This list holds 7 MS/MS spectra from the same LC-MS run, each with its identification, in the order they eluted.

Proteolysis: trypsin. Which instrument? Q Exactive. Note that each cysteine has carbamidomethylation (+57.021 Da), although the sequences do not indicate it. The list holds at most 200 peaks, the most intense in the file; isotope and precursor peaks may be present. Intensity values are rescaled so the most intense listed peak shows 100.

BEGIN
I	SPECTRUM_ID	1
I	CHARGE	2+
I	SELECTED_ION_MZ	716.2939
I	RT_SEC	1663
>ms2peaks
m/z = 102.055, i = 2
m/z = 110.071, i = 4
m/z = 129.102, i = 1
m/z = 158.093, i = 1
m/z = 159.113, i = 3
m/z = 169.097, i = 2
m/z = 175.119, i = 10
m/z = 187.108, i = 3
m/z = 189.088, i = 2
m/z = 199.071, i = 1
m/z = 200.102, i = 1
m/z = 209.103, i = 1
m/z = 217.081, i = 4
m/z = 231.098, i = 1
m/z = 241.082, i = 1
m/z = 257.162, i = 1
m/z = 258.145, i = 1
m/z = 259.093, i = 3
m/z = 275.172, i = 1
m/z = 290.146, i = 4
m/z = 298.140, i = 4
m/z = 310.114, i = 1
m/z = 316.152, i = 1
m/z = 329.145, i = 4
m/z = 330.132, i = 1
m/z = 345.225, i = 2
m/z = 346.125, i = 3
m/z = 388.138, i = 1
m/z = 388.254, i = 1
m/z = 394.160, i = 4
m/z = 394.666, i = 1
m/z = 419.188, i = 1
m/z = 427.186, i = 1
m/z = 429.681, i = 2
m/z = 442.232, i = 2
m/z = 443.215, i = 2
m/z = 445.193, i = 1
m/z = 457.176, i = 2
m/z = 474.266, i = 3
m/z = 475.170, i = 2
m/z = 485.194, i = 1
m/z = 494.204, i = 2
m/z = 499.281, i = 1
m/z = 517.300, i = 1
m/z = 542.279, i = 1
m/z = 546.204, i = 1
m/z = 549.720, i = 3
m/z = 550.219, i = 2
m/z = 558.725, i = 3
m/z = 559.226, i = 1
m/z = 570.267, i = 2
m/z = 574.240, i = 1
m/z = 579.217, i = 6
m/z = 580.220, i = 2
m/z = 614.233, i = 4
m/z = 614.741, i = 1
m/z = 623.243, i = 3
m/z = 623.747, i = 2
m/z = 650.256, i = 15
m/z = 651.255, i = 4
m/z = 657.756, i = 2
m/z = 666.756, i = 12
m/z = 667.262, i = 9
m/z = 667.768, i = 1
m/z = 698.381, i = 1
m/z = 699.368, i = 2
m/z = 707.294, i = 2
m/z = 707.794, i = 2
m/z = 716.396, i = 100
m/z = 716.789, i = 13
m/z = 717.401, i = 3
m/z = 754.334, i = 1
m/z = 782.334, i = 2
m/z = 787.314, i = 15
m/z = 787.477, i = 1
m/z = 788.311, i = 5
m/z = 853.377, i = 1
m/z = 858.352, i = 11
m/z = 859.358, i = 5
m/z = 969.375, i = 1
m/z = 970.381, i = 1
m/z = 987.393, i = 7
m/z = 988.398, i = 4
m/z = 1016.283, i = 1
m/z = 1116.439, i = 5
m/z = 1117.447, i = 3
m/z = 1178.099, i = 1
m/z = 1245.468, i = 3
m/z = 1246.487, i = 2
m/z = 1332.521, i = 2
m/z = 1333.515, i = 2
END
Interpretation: VSEEEAHACEDR
Estimated confidence: firm
Bond coverage: 11 of 11; Precursor neutral mass: 1430.573 Da; Order not shown by the fragments: none
Annotated peaks:
  102.055 Imm-E
  110.071 Imm-H
  158.093 y1-NH3
  159.113 a2
  169.097 b2-H2O
  175.119 y1
  187.108 b2
  189.088 internal-SE-CO
  199.071 internal-SE-H2O
  209.103 internal-AH
  217.081 internal-SE
  231.098 internal-EE-CO
  241.082 internal-EE-H2O
  259.093 internal-EE
  290.146 y2
  298.140 b3-H2O
  316.152 b3
  330.132 internal-EEA
  346.125 internal-SEE
  388.138 internal-EEE
  394.160 y6^2+
  419.188 y3
  427.186 b8^2+
  429.681 y7^2+
  445.193 b4
  475.170 internal-SEEE
  485.194 y8-H2O^2+
  494.204 y8^2+
  549.720 y9-H2O^2+
  550.219 y9-H2O^2+ isotope
  558.725 y9^2+
  559.226 y9^2+ isotope
  574.240 b5
  579.217 y4
  580.220 y4 isotope
  614.233 y10-H2O^2+
  623.243 y10^2+
  623.747 y10^2+ isotope
  650.256 y5
  651.255 y5 isotope
  657.756 y11-H2O^2+
  666.756 y11^2+
  667.262 y11^2+ isotope
  667.768 y11^2+ 2nd isotope
  707.294 prec-H2O^2+
  707.794 prec-H2O^2+ isotope
  754.334 a7
  782.334 b7
  787.314 y6
  788.311 y6 isotope
  853.377 b8
  858.352 y7
  859.358 y7 isotope
  969.375 y8-H2O
  970.381 y8-NH3
  987.393 y8
  988.398 y8 isotope
  1116.439 y9
  1117.447 y9 isotope
  1245.468 y10
  1332.521 y11
  1333.515 y11 isotope

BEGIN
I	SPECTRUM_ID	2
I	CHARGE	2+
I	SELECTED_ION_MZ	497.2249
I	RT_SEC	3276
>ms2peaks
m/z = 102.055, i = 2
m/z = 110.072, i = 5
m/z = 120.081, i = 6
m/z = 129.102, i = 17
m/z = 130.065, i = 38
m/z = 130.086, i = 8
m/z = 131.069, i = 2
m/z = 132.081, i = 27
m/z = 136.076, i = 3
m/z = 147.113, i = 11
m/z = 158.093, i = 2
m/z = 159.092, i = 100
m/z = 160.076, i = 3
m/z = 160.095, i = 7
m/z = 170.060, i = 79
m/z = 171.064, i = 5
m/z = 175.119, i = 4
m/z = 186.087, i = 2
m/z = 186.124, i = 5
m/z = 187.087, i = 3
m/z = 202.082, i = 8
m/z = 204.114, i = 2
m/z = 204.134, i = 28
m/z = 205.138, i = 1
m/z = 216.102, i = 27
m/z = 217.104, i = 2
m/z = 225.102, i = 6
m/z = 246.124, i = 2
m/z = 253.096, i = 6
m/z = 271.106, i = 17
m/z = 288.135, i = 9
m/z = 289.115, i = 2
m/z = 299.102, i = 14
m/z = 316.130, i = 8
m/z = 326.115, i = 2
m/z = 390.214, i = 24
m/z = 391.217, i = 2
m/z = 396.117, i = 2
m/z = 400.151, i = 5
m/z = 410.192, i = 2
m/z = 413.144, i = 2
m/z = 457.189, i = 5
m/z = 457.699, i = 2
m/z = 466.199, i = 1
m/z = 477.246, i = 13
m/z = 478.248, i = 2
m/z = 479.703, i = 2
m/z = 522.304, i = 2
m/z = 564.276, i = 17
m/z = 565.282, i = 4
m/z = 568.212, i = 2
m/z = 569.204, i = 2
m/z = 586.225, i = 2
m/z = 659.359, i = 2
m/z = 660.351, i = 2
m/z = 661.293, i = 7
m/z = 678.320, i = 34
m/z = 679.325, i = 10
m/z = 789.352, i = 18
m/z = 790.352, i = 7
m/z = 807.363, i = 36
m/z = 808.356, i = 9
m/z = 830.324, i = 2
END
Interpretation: WENSSWGK
Estimated confidence: firm
Bond coverage: 7 of 7; Precursor neutral mass: 992.435 Da; Order not shown by the fragments: none
Annotated peaks:
  102.055 Imm-E
  129.102 y1-H2O
  130.086 y1-NH3
  147.113 y1
  159.092 Imm-W
  160.095 Imm-W isotope
  186.124 y2-H2O
  202.082 internal-NS
  204.134 y2
  205.138 y2 isotope
  271.106 internal-NSS-H2O
  288.135 a2
  289.115 internal-NSS
  316.130 b2
  390.214 y3
  391.217 y3 isotope
  413.144 b3-NH3
  477.246 y4
  478.248 y4 isotope
  564.276 y5
  565.282 y5 isotope
  586.225 b5-H2O
  661.293 y6-NH3
  678.320 y6
  679.325 y6 isotope
  789.352 y7-H2O
  790.352 y7-H2O isotope
  807.363 y7

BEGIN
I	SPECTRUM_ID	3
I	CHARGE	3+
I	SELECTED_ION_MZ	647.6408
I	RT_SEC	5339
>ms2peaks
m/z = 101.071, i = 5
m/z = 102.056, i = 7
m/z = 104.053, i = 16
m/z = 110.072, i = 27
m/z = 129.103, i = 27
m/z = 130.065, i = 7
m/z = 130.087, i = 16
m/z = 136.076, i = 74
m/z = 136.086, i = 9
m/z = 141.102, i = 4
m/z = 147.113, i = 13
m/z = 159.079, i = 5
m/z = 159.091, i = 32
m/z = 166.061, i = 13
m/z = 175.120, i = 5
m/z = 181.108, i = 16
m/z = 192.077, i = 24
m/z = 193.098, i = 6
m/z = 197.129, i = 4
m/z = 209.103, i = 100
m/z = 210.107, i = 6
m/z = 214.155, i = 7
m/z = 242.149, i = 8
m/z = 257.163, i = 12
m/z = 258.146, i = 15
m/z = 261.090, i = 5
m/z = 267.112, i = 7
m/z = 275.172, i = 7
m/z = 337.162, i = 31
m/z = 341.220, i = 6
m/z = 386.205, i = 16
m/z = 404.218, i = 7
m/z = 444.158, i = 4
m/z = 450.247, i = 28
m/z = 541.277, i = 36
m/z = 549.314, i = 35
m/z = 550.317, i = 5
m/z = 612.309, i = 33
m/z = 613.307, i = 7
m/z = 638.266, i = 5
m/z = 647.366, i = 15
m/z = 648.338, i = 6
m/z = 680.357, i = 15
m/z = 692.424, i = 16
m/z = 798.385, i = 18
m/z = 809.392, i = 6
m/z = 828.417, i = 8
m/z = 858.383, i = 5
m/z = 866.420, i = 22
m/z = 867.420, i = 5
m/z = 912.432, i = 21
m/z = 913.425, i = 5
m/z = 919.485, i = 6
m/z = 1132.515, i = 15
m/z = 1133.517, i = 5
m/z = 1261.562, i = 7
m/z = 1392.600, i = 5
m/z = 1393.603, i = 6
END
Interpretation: AHQLVMEGYNWAHEQK
Estimated confidence: firm
Bond coverage: 14 of 15; Precursor neutral mass: 1939.901 Da; Order not shown by the fragments: A1-H2
Annotated peaks:
  101.071 Imm-Q
  102.056 Imm-E
  104.053 Imm-M
  110.072 Imm-H
  129.103 y1-H2O
  130.087 y1-NH3
  136.076 Imm-Y
  147.113 y1
  159.091 Imm-W
  181.108 a2
  209.103 b2
  210.107 b2 isotope
  214.155 internal-QL-CO
  242.149 internal-QL
  257.163 y2-H2O
  258.146 y2-NH3
  261.090 internal-ME
  275.172 y2
  337.162 b3
  341.220 internal-QLV
  386.205 y3-H2O
  404.218 y3
  450.247 b4
  541.277 y4
  549.314 b5
  550.317 b5 isotope
  612.309 y5
  680.357 b6
  798.385 y6
  809.392 b7
  866.420 b8
  867.420 b8 isotope
  912.432 y7
  1132.515 y9
  1133.517 y9 isotope
  1261.562 y10
  1392.600 y11
  1393.603 y11 isotope

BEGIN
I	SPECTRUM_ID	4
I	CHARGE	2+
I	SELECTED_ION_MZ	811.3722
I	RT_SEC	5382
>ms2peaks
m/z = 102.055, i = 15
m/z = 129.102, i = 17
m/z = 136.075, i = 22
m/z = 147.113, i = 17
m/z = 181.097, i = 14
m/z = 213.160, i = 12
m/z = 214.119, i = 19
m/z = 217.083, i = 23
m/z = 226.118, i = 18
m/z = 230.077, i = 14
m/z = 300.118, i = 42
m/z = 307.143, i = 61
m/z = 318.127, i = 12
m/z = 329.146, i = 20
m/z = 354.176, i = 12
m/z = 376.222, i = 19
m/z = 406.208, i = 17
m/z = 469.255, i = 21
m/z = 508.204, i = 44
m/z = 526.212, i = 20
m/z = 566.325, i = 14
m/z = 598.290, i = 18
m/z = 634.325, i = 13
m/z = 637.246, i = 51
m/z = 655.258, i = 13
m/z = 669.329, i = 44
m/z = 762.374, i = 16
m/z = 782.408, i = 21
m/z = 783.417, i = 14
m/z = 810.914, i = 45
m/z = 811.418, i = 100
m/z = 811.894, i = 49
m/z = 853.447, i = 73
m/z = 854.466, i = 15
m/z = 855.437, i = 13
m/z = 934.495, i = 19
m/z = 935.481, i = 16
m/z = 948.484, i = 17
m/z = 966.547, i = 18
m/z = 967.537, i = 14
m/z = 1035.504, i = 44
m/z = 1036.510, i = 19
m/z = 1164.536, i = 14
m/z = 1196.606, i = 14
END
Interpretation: VNDEESSVQDLVCK
Estimated confidence: firm
Bond coverage: 10 of 13; Precursor neutral mass: 1620.730 Da; Order not shown by the fragments: V1-N2, S7-V8, D10-L11
Annotated peaks:
  102.055 Imm-E
  129.102 y1-H2O
  147.113 y1
  214.119 b2
  307.143 y2
  329.146 b3
  406.208 y3
  634.325 y5
  762.374 y6
  948.484 y8
  1035.504 y9
  1036.510 y9 isotope
  1164.536 y10

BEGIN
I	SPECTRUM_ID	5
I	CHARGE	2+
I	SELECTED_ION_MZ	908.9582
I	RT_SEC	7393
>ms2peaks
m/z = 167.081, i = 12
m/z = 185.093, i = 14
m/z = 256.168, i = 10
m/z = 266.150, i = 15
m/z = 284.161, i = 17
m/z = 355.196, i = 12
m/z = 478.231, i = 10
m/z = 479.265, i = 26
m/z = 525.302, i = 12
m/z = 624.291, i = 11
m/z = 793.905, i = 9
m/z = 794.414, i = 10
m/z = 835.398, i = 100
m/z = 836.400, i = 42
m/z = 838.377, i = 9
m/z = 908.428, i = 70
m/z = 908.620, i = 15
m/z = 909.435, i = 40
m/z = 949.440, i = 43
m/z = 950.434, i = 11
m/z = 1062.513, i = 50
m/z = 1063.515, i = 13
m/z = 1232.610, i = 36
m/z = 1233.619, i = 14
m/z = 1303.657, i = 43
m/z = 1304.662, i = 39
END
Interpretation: ETPSVAGIINPGSDGFQK
Estimated confidence: good
Bond coverage: 7 of 17; Precursor neutral mass: 1815.902 Da; Order not shown by the fragments: E1-T2, P3-V5, G7-I8, P11-D14, G15-K18
Annotated peaks:
  167.081 internal-PS-H2O
  185.093 internal-PS
  266.150 internal-PSV-H2O
  284.161 internal-PSV
  355.196 internal-PSVA
  479.265 y4
  525.302 internal-PSVAGI
  624.291 b7-H2O
  793.905 y16^2+
  794.414 y16^2+ isotope
  835.398 y8
  836.400 y8 isotope
  949.440 y9
  1062.513 y10
  1063.515 y10 isotope
  1232.610 y12
  1233.619 y12 isotope
  1303.657 y13
  1304.662 y13 isotope

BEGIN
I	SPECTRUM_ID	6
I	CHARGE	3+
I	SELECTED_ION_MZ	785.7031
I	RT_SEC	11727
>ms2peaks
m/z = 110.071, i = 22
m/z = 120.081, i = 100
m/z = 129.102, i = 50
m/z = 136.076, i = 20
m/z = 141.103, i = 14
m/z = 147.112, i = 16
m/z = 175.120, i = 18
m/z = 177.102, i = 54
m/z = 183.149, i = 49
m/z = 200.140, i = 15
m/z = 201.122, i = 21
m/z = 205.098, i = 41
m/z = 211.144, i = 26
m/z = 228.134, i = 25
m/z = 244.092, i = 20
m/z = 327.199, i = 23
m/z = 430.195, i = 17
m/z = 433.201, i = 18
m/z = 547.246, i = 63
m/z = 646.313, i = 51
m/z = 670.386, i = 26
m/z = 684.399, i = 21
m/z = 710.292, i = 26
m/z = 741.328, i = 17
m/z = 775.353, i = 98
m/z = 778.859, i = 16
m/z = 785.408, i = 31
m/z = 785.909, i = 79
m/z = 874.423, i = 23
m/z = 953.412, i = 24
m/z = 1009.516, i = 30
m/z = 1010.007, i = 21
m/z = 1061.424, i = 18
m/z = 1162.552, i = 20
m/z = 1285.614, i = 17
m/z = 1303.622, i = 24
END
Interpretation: GFDQFMNLVVDNTVEVNGNDK
Estimated confidence: good
Bond coverage: 9 of 20; Precursor neutral mass: 2354.087 Da; Order not shown by the fragments: G1-F2, D3-L8, V10-T13, G18-D20
Annotated peaks:
  120.081 Imm-F
  129.102 y1-H2O
  147.112 y1
  177.102 a2
  200.140 internal-NL-CO
  201.122 internal-TV
  205.098 b2
  228.134 internal-NL
  244.092 internal-DQ
  327.199 internal-NLV
  430.195 internal-VDNT
  433.201 y4
  547.246 y5
  646.313 y6
  775.353 y7
  874.423 y8
  953.412 b8
  1285.614 y12-H2O
  1303.622 y12

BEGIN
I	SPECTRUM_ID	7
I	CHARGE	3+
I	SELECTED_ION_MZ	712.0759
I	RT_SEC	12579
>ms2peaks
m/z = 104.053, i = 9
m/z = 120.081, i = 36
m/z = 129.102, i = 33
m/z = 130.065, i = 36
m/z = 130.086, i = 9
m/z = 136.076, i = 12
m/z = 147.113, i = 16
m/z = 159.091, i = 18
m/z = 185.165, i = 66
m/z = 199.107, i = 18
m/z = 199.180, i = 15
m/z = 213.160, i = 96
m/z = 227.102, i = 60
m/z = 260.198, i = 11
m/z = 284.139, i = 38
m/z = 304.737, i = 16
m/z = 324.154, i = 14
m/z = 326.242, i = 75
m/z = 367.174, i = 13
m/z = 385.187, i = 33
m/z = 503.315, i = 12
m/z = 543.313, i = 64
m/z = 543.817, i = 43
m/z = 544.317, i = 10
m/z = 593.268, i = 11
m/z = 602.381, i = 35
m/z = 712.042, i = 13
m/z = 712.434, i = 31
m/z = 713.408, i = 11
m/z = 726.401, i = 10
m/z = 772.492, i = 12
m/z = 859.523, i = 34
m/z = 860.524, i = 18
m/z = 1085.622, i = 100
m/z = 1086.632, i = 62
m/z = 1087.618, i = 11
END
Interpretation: IVLLPEPWTPESGLVTAALK
Estimated confidence: good
Bond coverage: 9 of 19; Precursor neutral mass: 2133.206 Da; Order not shown by the fragments: I1-V2, L4-T9, P10-E11, G13-L14, T16-A18
Annotated peaks:
  129.102 y1-H2O
  130.086 y1-NH3
  147.113 y1
  159.091 Imm-W
  185.165 a2
  199.107 internal-TP
  213.160 b2
  227.102 internal-PE
  260.198 y2
  284.139 internal-PW
  324.154 internal-PEP
  326.242 b3
  367.174 internal-PWT-H2O
  385.187 internal-PWT
  503.315 y5
  543.313 y11^2+
  543.817 y11^2+ isotope
  544.317 y11^2+ 2nd isotope
  602.381 y6
  726.401 y14-H2O^2+
  772.492 y8
  859.523 y9
  860.524 y9 isotope
  1085.622 y11
  1086.632 y11 isotope